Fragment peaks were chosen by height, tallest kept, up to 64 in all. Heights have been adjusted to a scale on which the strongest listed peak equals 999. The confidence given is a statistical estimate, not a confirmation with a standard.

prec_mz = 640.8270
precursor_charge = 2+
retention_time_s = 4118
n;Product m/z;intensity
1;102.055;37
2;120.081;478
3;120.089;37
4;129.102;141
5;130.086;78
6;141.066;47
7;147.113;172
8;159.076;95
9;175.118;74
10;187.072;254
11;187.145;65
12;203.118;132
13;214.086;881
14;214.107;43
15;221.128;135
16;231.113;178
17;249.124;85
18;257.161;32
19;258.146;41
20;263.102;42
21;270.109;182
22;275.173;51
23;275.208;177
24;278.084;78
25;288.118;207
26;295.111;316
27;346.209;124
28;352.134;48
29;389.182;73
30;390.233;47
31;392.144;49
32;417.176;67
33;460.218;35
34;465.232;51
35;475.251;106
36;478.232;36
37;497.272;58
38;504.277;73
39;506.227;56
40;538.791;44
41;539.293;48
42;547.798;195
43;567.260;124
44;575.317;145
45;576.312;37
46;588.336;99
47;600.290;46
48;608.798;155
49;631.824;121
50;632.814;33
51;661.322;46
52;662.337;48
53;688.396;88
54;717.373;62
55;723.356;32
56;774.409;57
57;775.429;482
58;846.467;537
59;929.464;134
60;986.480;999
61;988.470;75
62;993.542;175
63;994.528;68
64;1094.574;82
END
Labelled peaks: y1 +K at 147.113; y2 +K at 275.208; y3 +D at 390.233; y4 +N at 504.277; y5 +A at 575.317; y6 +L at 688.396; y7 +S at 775.429; y8 +A at 846.467; y9 +F at 993.542; y9^2 at 497.272; y10 +T at 1094.574; y10^2 at 547.798; b2 +GE at 187.072; b3 +T at 288.118; b5 +FA at 506.227; y1-H2O at 129.102; y1-NH3 at 130.086; y10-H2O^2 at 538.791; y10-NH3^2 at 539.293; b3-H2O at 270.109; b4-H2O at 417.176; a2 at 159.076; a5 at 478.232; precursor-H2O^2 at 631.824; internal-TF-CO at 221.128; internal-TF-H2O at 231.113; internal-TF at 249.124; imm E at 102.055; imm F at 120.081
Interpretation: GETFASLANDKK 99%
Chemical formula: C55H89N15O20; Calculated monoisotopic mass: 1279.6408 Da; Share of listed intensity explained: 51%; Bond coverage: 10 of 11; From protein: m7GpppN-mRNA hydrolase (DCP2, P53550); Species: Saccharomyces cerevisiae
Probable co-eluting peptide: FM[+15.9949]GPDEIEAQK [z=2] - y2 at 275.173; b2 at 295.111; y3 at 346.209; b3 at 352.134; y4 at 475.251; y5 at 588.336; y6 at 717.373; y9 at 986.480

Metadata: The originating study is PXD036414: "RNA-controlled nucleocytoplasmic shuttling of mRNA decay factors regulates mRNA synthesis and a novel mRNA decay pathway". Taxon: Saccharomyces cerevisiae. The sample: treatment: anti-FLAG pull-down (bait Xrn1-FLAG); extract: SDS-PAGE in-gel tryptic digest. Proteolysis: trypsin. The spectra come from Q Exactive, and fragmentation was by HCD.